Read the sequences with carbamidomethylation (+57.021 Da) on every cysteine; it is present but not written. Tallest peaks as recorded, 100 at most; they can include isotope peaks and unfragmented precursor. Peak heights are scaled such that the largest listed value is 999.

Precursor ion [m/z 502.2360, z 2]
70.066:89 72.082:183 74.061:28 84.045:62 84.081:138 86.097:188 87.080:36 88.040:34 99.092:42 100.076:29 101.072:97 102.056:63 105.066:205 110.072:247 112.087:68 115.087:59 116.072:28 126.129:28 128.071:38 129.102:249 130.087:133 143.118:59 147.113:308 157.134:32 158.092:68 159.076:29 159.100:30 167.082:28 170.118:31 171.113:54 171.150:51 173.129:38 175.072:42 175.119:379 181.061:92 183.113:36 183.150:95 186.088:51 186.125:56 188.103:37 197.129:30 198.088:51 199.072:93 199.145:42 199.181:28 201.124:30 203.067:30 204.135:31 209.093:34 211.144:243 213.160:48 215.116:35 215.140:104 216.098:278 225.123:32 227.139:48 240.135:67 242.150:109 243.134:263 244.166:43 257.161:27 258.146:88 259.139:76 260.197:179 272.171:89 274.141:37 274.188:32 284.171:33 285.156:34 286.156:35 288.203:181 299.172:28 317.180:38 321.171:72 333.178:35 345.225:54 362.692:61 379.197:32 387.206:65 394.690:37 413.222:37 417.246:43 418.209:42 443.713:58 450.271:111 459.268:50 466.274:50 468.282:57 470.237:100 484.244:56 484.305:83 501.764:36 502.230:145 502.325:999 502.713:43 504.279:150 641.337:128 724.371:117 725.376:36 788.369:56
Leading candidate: SQM(+15.99)HSELR (near certain)
Mods: oxidation on M3
Elemental formula: C39H66N14O15S
Calculated mass: 1002.4553 Da
Precursor error: +2.2 ppm
Share of listed intensity explained: 30%
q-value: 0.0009
Protein: Nematode cuticle collagen N-terminal domain-containing protein (col-122, Q22183)
Location: 43-50
Species: Caenorhabditis elegans
Order not shown by the fragments: S1-Q2
Matched peaks:
84.05,imm(E-H2O)
86.10,imm(L/I)
101.07,imm(Q)
102.06,imm(E)
110.07,imm(H)
112.09,imm(R-NH3)
158.09,y1-NH3
175.12,y1
188.10,a2
198.09,b2-H2O
199.07,b2-NH3
216.10,b2
288.20,y2
321.17,y5^2
362.69,y6-CH4SO^2
394.69,y6^2
417.25,y3
470.24,precursor-CH4SO^2
504.28,y4
641.34,y5
724.37,y6-CH4SO
725.38,y6-CH4SO M+1
788.37,y6

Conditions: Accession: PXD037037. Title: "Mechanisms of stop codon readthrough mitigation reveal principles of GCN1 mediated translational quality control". Organisms in this study: Caenorhabditis elegans and Homo sapiens. Proteins were digested with trypsin. The peptide ions were fragmented by HCD; the mass spectrometer was Q Exactive HF.